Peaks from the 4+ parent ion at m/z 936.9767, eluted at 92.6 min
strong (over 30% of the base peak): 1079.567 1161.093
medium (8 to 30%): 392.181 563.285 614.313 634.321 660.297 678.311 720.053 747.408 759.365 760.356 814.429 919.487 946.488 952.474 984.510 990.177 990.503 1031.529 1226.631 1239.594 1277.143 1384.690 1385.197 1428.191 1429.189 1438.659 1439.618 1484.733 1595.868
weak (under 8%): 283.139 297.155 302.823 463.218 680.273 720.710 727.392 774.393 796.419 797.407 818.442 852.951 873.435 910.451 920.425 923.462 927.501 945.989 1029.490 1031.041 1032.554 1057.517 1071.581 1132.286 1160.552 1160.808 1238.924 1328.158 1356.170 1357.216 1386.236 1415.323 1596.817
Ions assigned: y5+ = 563.285 | y6+ +A = 634.321 | y7+ +L = 747.408 | y8+ +A = 818.442 | y9+ +T = 919.487 | y15++ = 852.951 | y17++ +AD = 945.989 | y19++ +GI = 1031.041 | y20++ +P = 1079.567 | y20+++ = 720.053 | y21++ +Y = 1161.093 | y21+++ = 774.393 | y22++ +M = 1226.631 | y23++ +T = 1277.143 | y25++ +GT = 1356.170 | y26++ +G = 1384.690 | y26+++ = 923.462 | y27++ +S = 1428.191 | y27+++ = 952.474 | y28++ +L = 1484.733 | y28+++ = 990.177 | b3+ +DLY = 392.181 | b4+ +A = 463.218 | b6+ +NT = 678.311 | b6-H2O+ = 660.297 | b7-H2O+ = 759.365 | b7-NH3+ = 760.356 | b8-NH3+ = 873.435 | y17++ iso1 = 946.488 | y26++ iso1 = 1385.197
Peptide call: DLYANTVLSGGTTMYPGIADRMQKEITALAPSTMK
Chance of being right: 0.45
Close rivals: DLYANTVLSGGTTMYPGLADRMQKEITALAPSTMK (confidence 0.45)
These differ only by I and L, which have the same mass.

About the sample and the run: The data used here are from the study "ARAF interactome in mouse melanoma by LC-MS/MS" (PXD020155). Organism: Mus musculus. Conditions of this sample: strain: NRAS-mutated mouse melanoma cells; material: cultured melanoma cells; medium: HAM F-12 with 10% fetal bovine serum; extract: anti-ARAF immunoprecipitation, on-bead tryptic digest. Proteolysis was carried out with trypsin. Setup: Q Exactive HF-X, HCD.